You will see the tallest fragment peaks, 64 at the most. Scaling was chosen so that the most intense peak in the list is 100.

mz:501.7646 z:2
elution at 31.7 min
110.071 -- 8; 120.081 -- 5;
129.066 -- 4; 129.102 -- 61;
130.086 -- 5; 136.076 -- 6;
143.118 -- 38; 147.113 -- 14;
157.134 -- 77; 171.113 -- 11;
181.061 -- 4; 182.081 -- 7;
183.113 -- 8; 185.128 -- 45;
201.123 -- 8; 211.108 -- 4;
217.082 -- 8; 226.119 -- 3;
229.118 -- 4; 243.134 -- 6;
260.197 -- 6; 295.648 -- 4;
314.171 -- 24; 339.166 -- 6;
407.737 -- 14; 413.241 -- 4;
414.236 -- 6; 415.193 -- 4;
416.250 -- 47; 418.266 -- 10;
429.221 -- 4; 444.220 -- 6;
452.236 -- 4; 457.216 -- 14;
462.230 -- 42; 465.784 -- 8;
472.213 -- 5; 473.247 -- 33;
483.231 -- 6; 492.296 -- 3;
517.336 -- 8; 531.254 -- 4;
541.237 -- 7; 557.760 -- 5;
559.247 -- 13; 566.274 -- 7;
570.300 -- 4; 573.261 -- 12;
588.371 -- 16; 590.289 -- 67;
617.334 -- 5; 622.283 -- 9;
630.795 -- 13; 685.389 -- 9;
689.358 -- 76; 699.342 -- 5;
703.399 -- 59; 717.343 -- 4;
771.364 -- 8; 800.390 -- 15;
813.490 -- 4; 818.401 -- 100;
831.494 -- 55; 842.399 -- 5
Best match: ALEVQGRET
Probability correct: 99%
Modifications: none; Formula: C41H71N13O16; Share of listed intensity explained: 45%; Cleavages seen: 4 of 8; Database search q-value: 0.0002; Source protein: ATP synthase F(1) complex subunit beta, mitochondrial (ATP5F1B, P06576); Residues: 85-93; Species: Homo sapiens
Peaks accounted for:
110.071 -- 8 "?"; 120.081 -- 5 "?";
129.066 -- 4 "?"; 129.102 -- 61 "?";
130.086 -- 5 "?"; 136.076 -- 6 "?";
143.118 -- 38 "?"; 147.113 -- 14 "?";
157.134 -- 77 "a(2)"; 171.113 -- 11 "?";
181.061 -- 4 "?"; 182.081 -- 7 "?";
183.113 -- 8 "?"; 185.128 -- 45 "b(2)";
201.123 -- 8 "EV-CO internal"; 211.108 -- 4 "EV-H2O internal";
217.082 -- 8 "?"; 226.119 -- 3 "?";
229.118 -- 4 "EV internal"; 243.134 -- 6 "LE internal";
260.197 -- 6 "?"; 295.648 -- 4 "y(5)^2";
314.171 -- 24 "b(3)"; 339.166 -- 6 "?";
407.737 -- 14 "?"; 413.241 -- 4 "b(4)";
414.236 -- 6 "?"; 415.193 -- 4 "?";
416.250 -- 47 "?"; 418.266 -- 10 "?";
429.221 -- 4 "?"; 444.220 -- 6 "y(4)-H2O";
452.236 -- 4 "?"; 457.216 -- 14 "?";
462.230 -- 42 "y(4)"; 465.784 -- 8 "?";
472.213 -- 5 "?"; 473.247 -- 33 "?";
483.231 -- 6 "?"; 492.296 -- 3 "?";
517.336 -- 8 "?"; 531.254 -- 4 "?";
541.237 -- 7 "?"; 557.760 -- 5 "?";
559.247 -- 13 "?"; 566.274 -- 7 "?";
570.300 -- 4 "?"; 573.261 -- 12 "y(5)-NH3";
588.371 -- 16 "?"; 590.289 -- 67 "y(5)";
617.334 -- 5 "?"; 622.283 -- 9 "?";
630.795 -- 13 "?"; 685.389 -- 9 "?";
689.358 -- 76 "y(6)"; 699.342 -- 5 "?";
703.399 -- 59 "?"; 717.343 -- 4 "?";
771.364 -- 8 "?"; 800.390 -- 15 "y(7)-H2O";
813.490 -- 4 "?"; 818.401 -- 100 "y(7)";
831.494 -- 55 "?"; 842.399 -- 5 "?"
Probably mixed in: AVKDAVGTLK, charge 2, m/z 501.30; its peaks: 147.113 -> y(1), 171.113 -> b(2), 260.197 -> y(2), 414.236 -> b(4), 418.266 -> y(4), 517.336 -> y(5), 588.371 -> y(6), 703.399 -> y(7), 831.494 -> y(8)

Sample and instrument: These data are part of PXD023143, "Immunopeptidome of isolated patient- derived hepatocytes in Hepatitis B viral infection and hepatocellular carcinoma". Sample from Homo sapiens. Experimental condition: extract: HLA-I bound peptides (immunoprecipitation). These peptides were analyzed without prior protease digestion. The instrument in this experiment was Orbitrap Fusion Lumos; ions were fragmented by HCD.